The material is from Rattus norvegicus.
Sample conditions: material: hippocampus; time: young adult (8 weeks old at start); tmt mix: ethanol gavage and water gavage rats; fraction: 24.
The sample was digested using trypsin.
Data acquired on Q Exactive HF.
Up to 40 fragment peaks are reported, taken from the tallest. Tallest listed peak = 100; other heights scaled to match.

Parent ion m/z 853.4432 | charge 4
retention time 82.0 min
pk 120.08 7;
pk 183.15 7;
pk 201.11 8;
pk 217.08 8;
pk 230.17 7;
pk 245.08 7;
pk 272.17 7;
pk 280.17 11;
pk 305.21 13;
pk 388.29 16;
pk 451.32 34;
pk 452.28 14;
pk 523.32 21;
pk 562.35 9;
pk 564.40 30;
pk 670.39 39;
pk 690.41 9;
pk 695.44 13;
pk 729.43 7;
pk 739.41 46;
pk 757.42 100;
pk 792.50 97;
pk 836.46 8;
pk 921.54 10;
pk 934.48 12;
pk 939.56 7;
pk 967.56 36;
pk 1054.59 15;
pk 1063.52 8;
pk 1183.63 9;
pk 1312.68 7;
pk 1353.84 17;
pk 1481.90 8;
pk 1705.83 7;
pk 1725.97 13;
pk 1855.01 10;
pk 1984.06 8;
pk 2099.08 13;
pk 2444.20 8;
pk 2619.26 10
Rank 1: [+304.2071]-FAFSPLSEEDEEDEQK[+304.2071]EPMLK[+304.2071], probability 99%
Elemental formula: C133[13C]21H239N27[15N]6O50S
Explained intensity: 88%
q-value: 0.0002
Precursor neutral mass: 3409.744 Da
Explained peaks: y1 at 451.32 | y2 at 564.40 | y3 at 695.44 | y4 at 792.50 | y5 at 921.54 | y6 at 1353.84 | y7 at 1481.90 | y9 at 1725.97 | y10 at 1855.01 | y11 at 1984.06 | y12 at 2099.08 | y15 at 2444.20 | b1 at 452.28 | b2 at 523.32 | b3 at 670.39 | b4 at 757.42 | b6 at 967.56 | b7 at 1054.59 | b8 at 1183.63 | b9 at 1312.68 | b17 at 2619.26 | b4-H2O at 739.41 | b5-H2O at 836.46 | a4 at 729.43 | a6 at 939.56 | internal-SE at 217.08 | internal-ED at 245.08 | internal-K[+304.2071]E at 562.35 | internal-EQK[+304.2071] at 690.41 | Imm-F at 120.08 | whole tag at 305.21